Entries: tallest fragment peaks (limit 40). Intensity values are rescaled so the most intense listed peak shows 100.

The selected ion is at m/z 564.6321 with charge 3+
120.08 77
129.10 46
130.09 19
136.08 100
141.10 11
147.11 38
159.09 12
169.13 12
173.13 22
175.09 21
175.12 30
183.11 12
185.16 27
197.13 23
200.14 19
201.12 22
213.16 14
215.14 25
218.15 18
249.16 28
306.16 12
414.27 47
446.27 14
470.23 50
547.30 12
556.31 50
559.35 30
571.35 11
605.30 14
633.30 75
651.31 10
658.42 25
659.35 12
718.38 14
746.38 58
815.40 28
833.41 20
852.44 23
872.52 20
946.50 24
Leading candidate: RSPEYISLSNMPVAK [firm, 99%]
Modified residues: none; Formula: C74H122N20O23S; Theoretical neutral mass: 1690.8712 Da; Precursor error: +1.9 ppm; Bonds covered: 9 of 14; Source protein: Aminopeptidase (erap2, A0A671VRM2); Position in protein: 210-224; Species: Sparus aurata; Order not fixed by the main ion series: R1-E4, N10-M11, P12-V13
Labelled peaks:
136.08,imm. Y
633.30,b5
746.38,b6
470.23,b4
414.27,y4
129.10,y1-H2O
147.11,y1
815.40,b7-H2O
946.50,b8
197.13,int. PV
201.12,y2-NH3
833.41,b7
130.09,y1-NH3
200.14,y2-H2O
218.15,y2
718.38,a6
605.30,a5
169.13,int. PV-CO
659.35,y6

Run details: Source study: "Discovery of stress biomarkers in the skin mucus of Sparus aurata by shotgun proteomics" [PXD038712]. The biological material was derived from Sparus aurata. Recorded for this sample: material: skin mucus; treatment: hypoxia. Enzymatic digestion was performed using trypsin. The spectra were recorded on Q Exactive.